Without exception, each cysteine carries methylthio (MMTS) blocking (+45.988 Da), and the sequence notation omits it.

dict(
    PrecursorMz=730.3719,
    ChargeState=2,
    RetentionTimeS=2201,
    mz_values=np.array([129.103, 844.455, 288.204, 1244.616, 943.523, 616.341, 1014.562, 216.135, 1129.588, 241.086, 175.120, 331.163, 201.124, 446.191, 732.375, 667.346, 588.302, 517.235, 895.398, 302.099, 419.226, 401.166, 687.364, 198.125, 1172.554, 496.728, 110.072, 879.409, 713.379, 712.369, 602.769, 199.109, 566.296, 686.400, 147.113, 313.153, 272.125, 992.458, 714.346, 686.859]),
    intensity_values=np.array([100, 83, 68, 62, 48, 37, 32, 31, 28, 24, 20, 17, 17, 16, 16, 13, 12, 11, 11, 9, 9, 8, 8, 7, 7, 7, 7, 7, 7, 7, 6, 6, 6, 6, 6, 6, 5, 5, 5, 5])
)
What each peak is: 175.120 is y1, 288.204 is y2, 616.341 is y5, 844.455 is y7, 943.523 is y8, 1014.562 is y9, 1129.588 is y10, 1244.616 is y11, 686.859 is y12++, 216.135 is b2, 331.163 is b3, 446.191 is b4, 1172.554 is b11, 714.346 is y6-NH3, 198.125 is b2-H2O, 199.109 is b2-NH3, 313.153 is b3-H2O, 302.099 is int DDA, 401.166 is int DDAV, 687.364 is y12++ isotope
Best match: SKDDAVIDVNDLR (99%)
Formula: C60H102N18O24; Theoretical neutral mass: 1458.7314 Da; Backbone bonds with an ion: 9 of 12; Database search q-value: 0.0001; Protein match: Signal peptidase complex subunit 3 (SPC3, Q12133); Residues: 120-132; Observed mass: 1458.729 Da

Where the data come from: Material from Saccharomyces cerevisiae was analysed. Experimental condition: material: mitochondria; method: Orbitrap Exploris 480, DDA positive mode. Proteolytic enzyme: trypsin.